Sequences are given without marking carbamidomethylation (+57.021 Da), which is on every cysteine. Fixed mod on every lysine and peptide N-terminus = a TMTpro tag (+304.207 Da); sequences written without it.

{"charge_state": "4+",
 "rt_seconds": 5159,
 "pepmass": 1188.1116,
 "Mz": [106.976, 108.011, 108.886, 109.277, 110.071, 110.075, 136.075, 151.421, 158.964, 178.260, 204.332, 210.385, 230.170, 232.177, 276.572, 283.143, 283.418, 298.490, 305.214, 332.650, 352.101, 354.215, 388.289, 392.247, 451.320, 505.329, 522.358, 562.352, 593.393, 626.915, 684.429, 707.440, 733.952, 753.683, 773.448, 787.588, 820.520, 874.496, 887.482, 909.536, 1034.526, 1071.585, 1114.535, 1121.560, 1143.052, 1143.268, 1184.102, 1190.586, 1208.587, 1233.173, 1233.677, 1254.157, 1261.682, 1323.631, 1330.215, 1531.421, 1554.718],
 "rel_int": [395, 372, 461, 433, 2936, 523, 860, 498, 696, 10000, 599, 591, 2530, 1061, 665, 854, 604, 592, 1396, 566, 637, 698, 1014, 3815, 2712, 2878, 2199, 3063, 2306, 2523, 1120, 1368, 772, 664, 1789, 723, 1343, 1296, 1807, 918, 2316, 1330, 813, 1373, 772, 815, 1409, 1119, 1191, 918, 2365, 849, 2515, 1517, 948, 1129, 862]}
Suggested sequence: SLGPNTCSSN(+0.98)GSSLYFIHGPNLYCYSSIDKLNAAK
Confidence: fairly confident
Close rivals: none
Chemical formula: C191[13C]21H329N47[15N]6O65S2
Monoisotopic mass: 4748.4036 Da
Error: +2.9 ppm
Explained intensity: 57%
Cleavages seen: 19 of 34
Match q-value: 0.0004
Species: Mus musculus
Observed mass: 4748.417 Da
Order not shown by the fragments: P4-N5, N10-I17, P20-C24, Y25-I28
Fragment assignments: 110.07 (H immonium); 136.08 (Y immonium); 305.21 (intact tag); 392.25 (b1); 451.32 (y1); 505.33 (b2); 522.36 (y2); 562.35 (b3); 593.39 (y3); 626.92 (y6++); 684.43 (y7++); 707.44 (y4); 773.45 (b5); 820.52 (y5); 874.50 (b6); 909.54 (y11++); 1034.53 (b7); 1114.54 (b18++); 1121.56 (b8); 1143.05 (b19++); 1190.59 (b9-H2O); 1208.59 (b9); 1233.17 (y16++); 1233.68 (y16++ isotope); 1261.68 (y17++); 1330.22 (y18++)

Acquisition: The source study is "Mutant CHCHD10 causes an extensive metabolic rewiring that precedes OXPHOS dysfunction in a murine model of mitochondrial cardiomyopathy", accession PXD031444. The biological material was derived from Mus musculus. Experimental condition: material: heart. Enzymatic digestion was performed using trypsin. These are HCD spectra acquired on Orbitrap Fusion Lumos.